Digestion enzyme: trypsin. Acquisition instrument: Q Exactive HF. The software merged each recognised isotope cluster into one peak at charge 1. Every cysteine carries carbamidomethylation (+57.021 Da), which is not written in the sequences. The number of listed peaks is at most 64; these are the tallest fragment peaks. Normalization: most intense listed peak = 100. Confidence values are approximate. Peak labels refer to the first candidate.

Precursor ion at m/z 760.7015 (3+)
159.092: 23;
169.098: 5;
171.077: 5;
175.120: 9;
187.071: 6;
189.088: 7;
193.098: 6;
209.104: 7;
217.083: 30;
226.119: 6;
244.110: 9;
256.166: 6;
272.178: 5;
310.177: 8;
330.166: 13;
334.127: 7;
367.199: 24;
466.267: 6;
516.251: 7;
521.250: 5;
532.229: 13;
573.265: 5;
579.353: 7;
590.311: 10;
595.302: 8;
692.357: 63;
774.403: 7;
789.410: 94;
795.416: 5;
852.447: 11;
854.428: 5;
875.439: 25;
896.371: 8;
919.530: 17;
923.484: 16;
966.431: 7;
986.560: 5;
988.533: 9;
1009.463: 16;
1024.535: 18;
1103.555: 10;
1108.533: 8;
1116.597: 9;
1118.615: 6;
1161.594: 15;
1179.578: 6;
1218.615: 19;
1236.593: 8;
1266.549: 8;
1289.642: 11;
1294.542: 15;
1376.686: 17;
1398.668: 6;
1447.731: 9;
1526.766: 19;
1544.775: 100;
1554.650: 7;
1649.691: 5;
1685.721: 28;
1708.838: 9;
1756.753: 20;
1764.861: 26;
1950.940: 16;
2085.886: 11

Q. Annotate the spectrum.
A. 159.092: imm. W, 169.098: int PA, 189.088: a2, 217.083: b2, 244.110: int WG, 310.177: y2, 330.166: b3, 367.199: y3, 466.267: y4, 516.251: b4, 521.250: int PASAGH, 573.265: b5, 579.353: y5, 852.447: y8, 854.428: y17++, 923.484: y9, 1024.535: y10, 1161.594: y11, 1218.615: y12, 1289.642: y13, 1376.686: y14, 1447.731: y15, 1526.766: y16-H2O, 1544.775: y16, 1764.861: y18, 1950.940: y19

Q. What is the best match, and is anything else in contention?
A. TDIWGYPASAGHTAGTDLVGYK
Assignment confidence: 99%
Other possibilities: none close

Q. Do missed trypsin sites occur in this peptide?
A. Zero.

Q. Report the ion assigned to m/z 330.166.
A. For m/z 330.166, the assignment is b3: the first 3 residues (TDI), charge 1+.

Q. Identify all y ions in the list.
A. y2, y3, y4, y5, y8, y9, y10, y11, y12, y13, y14, y15, y16, y17, y18 and y19.

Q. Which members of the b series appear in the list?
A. b2, b3, b4 and b5.